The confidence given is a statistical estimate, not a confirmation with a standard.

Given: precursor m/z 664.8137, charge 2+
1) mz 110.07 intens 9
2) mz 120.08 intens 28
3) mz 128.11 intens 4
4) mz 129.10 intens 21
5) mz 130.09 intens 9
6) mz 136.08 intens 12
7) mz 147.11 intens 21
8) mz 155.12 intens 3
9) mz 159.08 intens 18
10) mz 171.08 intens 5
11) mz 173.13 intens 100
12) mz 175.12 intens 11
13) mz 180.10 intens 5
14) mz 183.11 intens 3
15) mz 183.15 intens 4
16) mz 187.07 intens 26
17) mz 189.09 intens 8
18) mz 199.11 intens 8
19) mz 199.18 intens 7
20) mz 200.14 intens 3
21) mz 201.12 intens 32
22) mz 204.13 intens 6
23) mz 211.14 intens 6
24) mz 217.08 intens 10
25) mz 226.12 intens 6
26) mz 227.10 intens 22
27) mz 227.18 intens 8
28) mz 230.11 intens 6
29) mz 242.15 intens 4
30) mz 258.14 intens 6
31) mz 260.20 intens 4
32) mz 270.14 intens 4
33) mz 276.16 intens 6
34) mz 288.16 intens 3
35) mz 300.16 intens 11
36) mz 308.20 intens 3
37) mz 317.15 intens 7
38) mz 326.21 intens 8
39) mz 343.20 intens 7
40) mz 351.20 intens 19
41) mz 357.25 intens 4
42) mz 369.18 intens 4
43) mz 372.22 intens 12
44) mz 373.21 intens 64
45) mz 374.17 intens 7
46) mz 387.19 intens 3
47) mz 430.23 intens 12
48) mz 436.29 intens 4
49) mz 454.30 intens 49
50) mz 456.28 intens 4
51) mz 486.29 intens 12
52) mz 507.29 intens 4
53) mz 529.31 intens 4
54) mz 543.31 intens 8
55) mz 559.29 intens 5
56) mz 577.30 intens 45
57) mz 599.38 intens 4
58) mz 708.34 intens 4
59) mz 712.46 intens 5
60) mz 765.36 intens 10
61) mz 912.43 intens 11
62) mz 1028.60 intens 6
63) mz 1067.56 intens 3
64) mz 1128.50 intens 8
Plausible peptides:
- TVSEFGMPEFGK: 0.99
Elemental formula: C60H89N13O19S; Matched intensity: 43%; Backbone bonds with an ion: 9 of 11; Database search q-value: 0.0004; From protein: Uncharacterized protein LOC118274607 (LOC118274607, A0A9R0ENQ0); Location: 215-226; Order not fixed by the main ion series: T1-V2, P8-E9
Identified fragments: y1 at 147.11, y2 at 204.13, y3 at 351.20, y5 at 577.30, y6 at 708.34, y7 at 765.36, y8 at 912.43, y10 at 1128.50, b2 at 201.12, b3 at 288.16, y1-H2O at 129.10, y1-NH3 at 130.09, y5-H2O at 559.29, b2-H2O at 183.11, b3-H2O at 270.14, a2 at 173.13, internal PEF at 374.17, immonium F at 120.08

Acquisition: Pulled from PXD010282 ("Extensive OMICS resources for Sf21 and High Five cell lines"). The study covers Spodoptera frugiperda and Trichoplusia ni. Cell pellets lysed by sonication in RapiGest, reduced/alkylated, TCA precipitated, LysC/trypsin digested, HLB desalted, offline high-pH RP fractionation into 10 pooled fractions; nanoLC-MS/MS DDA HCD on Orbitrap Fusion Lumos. Peptides were produced with trypsin as the protease. Where isotope peaks gave a fragment's charge, it was converted to its singly charged m/z.